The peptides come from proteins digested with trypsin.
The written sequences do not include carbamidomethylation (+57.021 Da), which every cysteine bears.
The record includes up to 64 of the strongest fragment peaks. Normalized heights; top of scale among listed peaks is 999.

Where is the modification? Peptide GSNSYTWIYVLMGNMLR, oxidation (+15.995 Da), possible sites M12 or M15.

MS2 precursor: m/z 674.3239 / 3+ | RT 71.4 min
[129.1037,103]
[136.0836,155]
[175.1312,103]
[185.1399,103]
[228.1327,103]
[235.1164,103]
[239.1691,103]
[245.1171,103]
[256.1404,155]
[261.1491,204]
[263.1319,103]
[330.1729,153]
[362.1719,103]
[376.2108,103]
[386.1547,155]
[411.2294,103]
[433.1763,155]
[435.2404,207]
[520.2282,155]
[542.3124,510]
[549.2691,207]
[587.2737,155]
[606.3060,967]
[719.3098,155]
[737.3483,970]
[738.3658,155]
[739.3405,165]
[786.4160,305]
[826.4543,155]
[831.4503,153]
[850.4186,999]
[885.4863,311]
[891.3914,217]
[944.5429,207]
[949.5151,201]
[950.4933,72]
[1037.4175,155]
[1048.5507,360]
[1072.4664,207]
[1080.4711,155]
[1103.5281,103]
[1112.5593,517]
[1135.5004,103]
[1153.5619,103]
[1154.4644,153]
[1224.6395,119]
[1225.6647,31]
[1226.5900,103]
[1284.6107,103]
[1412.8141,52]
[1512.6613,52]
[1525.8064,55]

Judged by y3 at 435.2404, y4 at 549.2691 and y5 at 606.3060, the fit is to M15 and not to M12. The modification lies on M15, hence GSNSYTWIYVLMGNM[Oxidation]LR.

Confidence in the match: secure, 99%
Labelled peaks:
435.2404  y3
542.3124  y5-CH4SO
549.2691  y4
606.3060  y5
737.3483  y6
850.4186  y7
891.3914  b8-H2O
949.5151  y8
1048.5507  y9-CH4SO
1072.4664  b9
1112.5593  y9
1153.5619  b10-H2O
1225.6647  y10
1284.6107  b11